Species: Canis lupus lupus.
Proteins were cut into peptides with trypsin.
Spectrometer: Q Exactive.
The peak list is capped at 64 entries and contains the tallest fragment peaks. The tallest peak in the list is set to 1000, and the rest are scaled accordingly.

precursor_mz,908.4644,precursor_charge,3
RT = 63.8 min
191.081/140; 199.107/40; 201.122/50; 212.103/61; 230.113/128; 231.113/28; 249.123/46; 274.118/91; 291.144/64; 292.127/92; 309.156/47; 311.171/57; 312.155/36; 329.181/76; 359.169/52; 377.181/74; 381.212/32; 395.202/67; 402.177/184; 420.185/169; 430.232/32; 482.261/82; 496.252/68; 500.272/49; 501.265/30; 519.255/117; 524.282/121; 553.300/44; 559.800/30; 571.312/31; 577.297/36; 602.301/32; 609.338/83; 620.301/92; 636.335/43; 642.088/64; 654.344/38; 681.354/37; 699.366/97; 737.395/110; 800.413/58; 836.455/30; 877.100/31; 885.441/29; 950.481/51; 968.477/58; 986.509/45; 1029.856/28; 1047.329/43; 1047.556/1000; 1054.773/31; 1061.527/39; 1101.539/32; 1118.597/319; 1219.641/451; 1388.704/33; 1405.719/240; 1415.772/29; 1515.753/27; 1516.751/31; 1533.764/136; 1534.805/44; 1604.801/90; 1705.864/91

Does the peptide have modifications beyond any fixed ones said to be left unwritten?
Yes. Present: carbamylation on the N-terminus.

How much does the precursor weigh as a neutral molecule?
2722.371 Da, from (m/z − 1.00728) × 3.

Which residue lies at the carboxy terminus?
Arginine (R)

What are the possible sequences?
{"(+43.01)-FTQVTPTSLTAQWTAPNVQLTGYR": "very likely, 90%"}

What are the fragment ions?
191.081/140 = b1; 199.107/40 = internal-TP; 201.122/50 = internal-VT; 212.103/61 = internal-PN; 230.113/128 = internal-TQ; 231.113/28 = internal-TQ iso1; 249.123/46 = unassigned; 274.118/91 = b2-H2O; 291.144/64 = unassigned; 292.127/92 = b2; 309.156/47 = unassigned; 311.171/57 = internal-PNV; 312.155/36 = unassigned; 329.181/76 = internal-TQV; 359.169/52 = internal-WTA; 377.181/74 = unassigned; 381.212/32 = unassigned; 395.202/67 = y3; 402.177/184 = b3-H2O; 420.185/169 = b3; 430.232/32 = internal-TQVT; 482.261/82 = unassigned; 496.252/68 = y4; 500.272/49 = internal-PTSLT; 501.265/30 = unassigned; 519.255/117 = b4; 524.282/121 = y9²⁺; 553.300/44 = unassigned; 559.800/30 = y10²⁺; 571.312/31 = unassigned; 577.297/36 = unassigned; 602.301/32 = unassigned; 609.338/83 = y5; 620.301/92 = b5; 636.335/43 = unassigned; 642.088/64 = unassigned; 654.344/38 = unassigned; 681.354/37 = unassigned; 699.366/97 = unassigned; 737.395/110 = y6; 800.413/58 = unassigned; 836.455/30 = y7; 877.100/31 = unassigned; 885.441/29 = unassigned; 950.481/51 = unassigned; 968.477/58 = unassigned; 986.509/45 = unassigned; 1029.856/28 = unassigned; 1047.329/43 = unassigned; 1047.556/1000 = y9; 1054.773/31 = unassigned; 1061.527/39 = unassigned; 1101.539/32 = unassigned; 1118.597/319 = y10; 1219.641/451 = y11; 1388.704/33 = y12-NH3; 1405.719/240 = y12; 1415.772/29 = unassigned; 1515.753/27 = y13-H2O; 1516.751/31 = y13-NH3; 1533.764/136 = y13; 1534.805/44 = unassigned; 1604.801/90 = y14; 1705.864/91 = y15

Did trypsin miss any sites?
No site was missed.

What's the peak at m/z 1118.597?
m/z 1118.597, ion y10, the last 10 residues (APNVQLTGYR), charge 1+.

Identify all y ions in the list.
y3, y4, y5, y6, y7, y9, y10, y11, y12, y13, y14 and y15.